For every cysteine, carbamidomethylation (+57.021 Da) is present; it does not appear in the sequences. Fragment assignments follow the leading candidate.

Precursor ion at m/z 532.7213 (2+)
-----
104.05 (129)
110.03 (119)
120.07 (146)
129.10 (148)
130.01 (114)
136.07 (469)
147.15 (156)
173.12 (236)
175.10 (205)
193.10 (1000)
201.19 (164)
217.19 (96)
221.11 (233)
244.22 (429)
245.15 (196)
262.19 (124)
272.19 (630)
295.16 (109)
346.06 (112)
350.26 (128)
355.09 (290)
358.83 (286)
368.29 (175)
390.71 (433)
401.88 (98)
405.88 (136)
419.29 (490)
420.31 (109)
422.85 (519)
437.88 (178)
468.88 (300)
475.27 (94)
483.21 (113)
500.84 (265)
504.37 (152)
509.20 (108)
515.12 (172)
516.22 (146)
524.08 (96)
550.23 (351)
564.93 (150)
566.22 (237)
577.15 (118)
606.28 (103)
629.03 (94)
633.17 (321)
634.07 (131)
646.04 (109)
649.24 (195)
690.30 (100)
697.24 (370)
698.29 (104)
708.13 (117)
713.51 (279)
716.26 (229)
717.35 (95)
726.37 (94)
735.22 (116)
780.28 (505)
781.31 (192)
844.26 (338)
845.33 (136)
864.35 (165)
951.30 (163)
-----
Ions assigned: y1 = 175.10, y2 = 272.19, y3 = 419.29, y4 = 550.23, y5 = 697.24, y6 = 844.26, y6++ = 422.85, y7++ = 504.37, b2 = 221.11, b4 = 515.12, a2 = 193.10, immonium M = 104.05, immonium F = 120.07, immonium Y = 136.07, y3 isotope = 420.31, y5 isotope = 698.29, y6 isotope = 845.33
Matches: {"GYM[+15.9949]M[+15.9949]MFPR": "more likely than not, 75%", "GYM[+15.9949]MM[+15.9949]FPR": "less likely, 20%"}
The fragments leave the site open.
Measured neutral mass: 1063.428 Da

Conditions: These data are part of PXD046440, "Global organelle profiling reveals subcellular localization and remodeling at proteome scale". The study's record names Homo sapiens and Human coronavirus OC43. Sample details: strain: HEK293; material: cells. Digest: trypsin. Spectra from Orbitrap Fusion Lumos, fragmentation method HCD. Low-resolution MS/MS; allow 0.5 m/z on fragment masses.